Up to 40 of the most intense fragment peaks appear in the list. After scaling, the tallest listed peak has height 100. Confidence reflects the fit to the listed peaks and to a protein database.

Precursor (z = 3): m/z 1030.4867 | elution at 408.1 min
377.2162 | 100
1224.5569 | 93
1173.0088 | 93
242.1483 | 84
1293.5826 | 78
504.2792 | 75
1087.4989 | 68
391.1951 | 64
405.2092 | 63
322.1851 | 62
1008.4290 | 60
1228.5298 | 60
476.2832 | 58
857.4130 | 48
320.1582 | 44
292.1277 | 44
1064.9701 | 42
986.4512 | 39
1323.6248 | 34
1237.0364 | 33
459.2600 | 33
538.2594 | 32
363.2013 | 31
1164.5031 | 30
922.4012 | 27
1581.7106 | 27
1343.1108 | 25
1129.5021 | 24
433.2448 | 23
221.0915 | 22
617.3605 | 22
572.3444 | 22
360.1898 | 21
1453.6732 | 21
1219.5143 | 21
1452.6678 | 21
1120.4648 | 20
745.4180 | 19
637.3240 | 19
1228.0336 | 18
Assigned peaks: y2 322.1851, y4 538.2594, y5 637.3240, y7 857.4130, y8 986.4512, y9 1087.4989, y10 1224.5569, y11 1323.6248, y12 1452.6678, y13 1581.7106, y15^2 922.4012, y17^2 1008.4290, y18^2 1064.9701, y20^2 1173.0088, y21^2 1237.0364, y22^2 1293.5826, y23^2 1343.1108, b3 242.1483, b4 405.2092, b5 504.2792, b6 617.3605, b7 745.4180, y20-NH3^2 1164.5031, y21-H2O^2 1228.0336, y21-NH3^2 1228.5298, a4 377.2162, a5 476.2832, int GY 221.0915, int AGY 292.1277, int GYV 320.1582, int AGYV 391.1951, int GYVL 433.2448, y12 isotope 1453.6732
Peptide: LAGYVLQSELGDFDEEVHTEGYVSEFR
Assignment confidence: confident
Modified residues: none
Molecular formula: C138H201N33O48
Theoretical neutral mass: 3088.4302 Da
Precursor mass error: +2.6 ppm
Explained intensity: 90%
Cleavages seen: 18 of 26
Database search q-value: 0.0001
Protein match: FERM domain-containing protein (TRIADDRAFT_55017, B3RQK0)
Position in protein: 125-151
Precursor neutral mass: 3088.438 Da
Order taken from the database: L1-G3, S8-E9, G11-D12, F13-D14, G21-Y22, S24-E25, F26-R27

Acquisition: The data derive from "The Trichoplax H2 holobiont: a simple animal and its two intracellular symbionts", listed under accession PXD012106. Sample origin: Trichoplax sp. H2. Metaproteomics of whole Trichoplax H2 animals hosting two intracellular bacterial symbionts. Pooled samples of 10 or 30 individuals were analysed to characterise symbiont physiology. No experimental contrast between conditions is designed. Conditions of this sample: material: whole animals. Proteolysis was carried out with trypsin. Measured on Q Exactive (HCD).